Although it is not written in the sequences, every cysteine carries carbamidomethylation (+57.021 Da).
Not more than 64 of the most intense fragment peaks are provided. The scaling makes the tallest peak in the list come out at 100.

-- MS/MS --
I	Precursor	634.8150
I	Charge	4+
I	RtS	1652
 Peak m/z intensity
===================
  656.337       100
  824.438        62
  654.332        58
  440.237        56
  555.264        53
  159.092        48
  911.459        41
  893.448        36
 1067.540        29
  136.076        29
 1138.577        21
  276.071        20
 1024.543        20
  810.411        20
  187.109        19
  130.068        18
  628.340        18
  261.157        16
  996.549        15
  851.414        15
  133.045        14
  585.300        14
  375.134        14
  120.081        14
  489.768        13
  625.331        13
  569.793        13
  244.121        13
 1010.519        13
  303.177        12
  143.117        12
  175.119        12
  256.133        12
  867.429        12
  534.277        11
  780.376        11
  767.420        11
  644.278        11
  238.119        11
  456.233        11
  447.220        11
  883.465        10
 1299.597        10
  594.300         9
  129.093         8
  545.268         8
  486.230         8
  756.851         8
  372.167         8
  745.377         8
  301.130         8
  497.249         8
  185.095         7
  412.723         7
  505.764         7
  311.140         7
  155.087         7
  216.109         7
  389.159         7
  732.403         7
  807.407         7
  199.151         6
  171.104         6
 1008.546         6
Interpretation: VDRDVAPGTLCDVAGWGIVN(+0.98)HAGR
Match probability: 99%
Molecular formula: C108H170N34O35S | Theoretical neutral mass: 2535.2289 Da | Error: +0.8 ppm | Explained intensity: 70% | Bond coverage: 17 of 23 | Protein: Complement factor D (CFD, P00746) | Protein positions: 138-161
Marked peaks: immonium W (159.092), y1 (175.119), a2 (187.109), internal GWG (301.130), y3 (303.177), internal AGWG (372.167), internal CDV (375.134), y8^2 (412.723), y4 (440.237), b9^2 (456.233), b4 (486.230), y9-NH3^2 (497.249), y9^2 (505.764), y10^2 (534.277), y5 (555.264), y11^2 (569.793), b5 (585.300), a6 (628.340), y6 (654.332), b6 (656.337), y14^2 (756.851), y7 (767.420), y8-NH3 (807.407), b8 (810.411), y8 (824.438), a9 (883.465), b9-H2O (893.448), b9 (911.459), a10 (996.549), y9 (1010.519), b10 (1024.543), y10 (1067.540), y11 (1138.577), b12 (1299.597)

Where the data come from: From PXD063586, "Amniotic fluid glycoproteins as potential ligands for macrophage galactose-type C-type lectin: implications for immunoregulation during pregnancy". Species: Homo sapiens. Experimental condition: material: amniotic fluid. The protease here was trypsin. Instrument: Orbitrap Exploris 480.